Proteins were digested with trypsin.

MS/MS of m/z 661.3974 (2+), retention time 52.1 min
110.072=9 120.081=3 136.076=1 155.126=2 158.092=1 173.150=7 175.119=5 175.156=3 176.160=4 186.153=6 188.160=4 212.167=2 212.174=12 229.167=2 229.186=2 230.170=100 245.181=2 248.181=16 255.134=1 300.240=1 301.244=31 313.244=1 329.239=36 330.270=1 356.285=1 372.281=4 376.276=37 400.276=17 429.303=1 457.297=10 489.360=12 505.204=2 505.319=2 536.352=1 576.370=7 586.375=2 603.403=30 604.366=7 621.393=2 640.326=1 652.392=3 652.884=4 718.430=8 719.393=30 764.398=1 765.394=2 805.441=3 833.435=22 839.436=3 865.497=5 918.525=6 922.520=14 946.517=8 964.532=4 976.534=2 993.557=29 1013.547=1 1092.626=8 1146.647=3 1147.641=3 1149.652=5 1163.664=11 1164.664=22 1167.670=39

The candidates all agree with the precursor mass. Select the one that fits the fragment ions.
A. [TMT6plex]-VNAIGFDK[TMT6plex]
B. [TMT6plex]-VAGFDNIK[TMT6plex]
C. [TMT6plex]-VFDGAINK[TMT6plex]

Option B.

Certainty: 99%
Peak assignments: 376.276 y1, 489.360 y2, 603.403 y3, 718.430 y4, 865.497 y5, 922.520 y6, 993.557 y7, 329.239 b1, 400.276 b2, 457.297 b3, 604.366 b4, 719.393 b5, 833.435 b6, 946.517 b7, 586.375 y3-NH3, 976.534 y7-NH3, 301.244 a1, 372.281 a2, 429.303 a3, 576.370 a4, 805.441 a6, 918.525 a7, 652.392 parent-H2O++, 652.884 parent-NH3++, 120.081 imm(F), 230.170 intact tag